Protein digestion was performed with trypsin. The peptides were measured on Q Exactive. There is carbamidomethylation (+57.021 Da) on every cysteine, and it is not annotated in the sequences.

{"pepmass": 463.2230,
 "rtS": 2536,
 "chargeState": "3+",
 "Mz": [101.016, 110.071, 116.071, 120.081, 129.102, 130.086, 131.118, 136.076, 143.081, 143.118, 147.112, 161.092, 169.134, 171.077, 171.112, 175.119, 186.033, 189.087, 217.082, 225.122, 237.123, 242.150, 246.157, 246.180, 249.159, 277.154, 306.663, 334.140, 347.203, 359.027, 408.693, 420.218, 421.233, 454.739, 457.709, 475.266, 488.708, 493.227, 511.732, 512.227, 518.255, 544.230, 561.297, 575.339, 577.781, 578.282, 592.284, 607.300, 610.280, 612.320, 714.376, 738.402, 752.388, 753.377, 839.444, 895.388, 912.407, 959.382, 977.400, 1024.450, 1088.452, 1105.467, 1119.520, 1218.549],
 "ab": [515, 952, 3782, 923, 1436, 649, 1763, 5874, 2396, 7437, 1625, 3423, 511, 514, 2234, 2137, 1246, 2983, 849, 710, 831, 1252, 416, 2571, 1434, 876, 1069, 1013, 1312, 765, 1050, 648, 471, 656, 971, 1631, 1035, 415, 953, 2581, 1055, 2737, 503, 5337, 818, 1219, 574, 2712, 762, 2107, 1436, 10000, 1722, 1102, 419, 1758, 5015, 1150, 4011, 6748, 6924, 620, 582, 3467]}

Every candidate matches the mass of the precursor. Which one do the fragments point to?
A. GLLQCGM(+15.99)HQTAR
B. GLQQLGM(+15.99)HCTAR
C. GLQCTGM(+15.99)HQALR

Candidate A.

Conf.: 99%
What each peak is:
- y1 +R, 175.119
- y2 +A, 246.157
- y3 +T, 347.203
- y4 +Q, 475.266
- y5 +H, 612.320
- y5^2, 306.663
- y7^2 +GM(+15.99), 408.693
- y8^2 +C, 488.708
- b2 +GL, 171.112
- y8-64, 912.407
- y8-17, 959.382
- y9-17^2, 544.230
- b8-18, 895.388
- b9-18^2, 512.227
- a2, 143.118
- immonium H, 110.071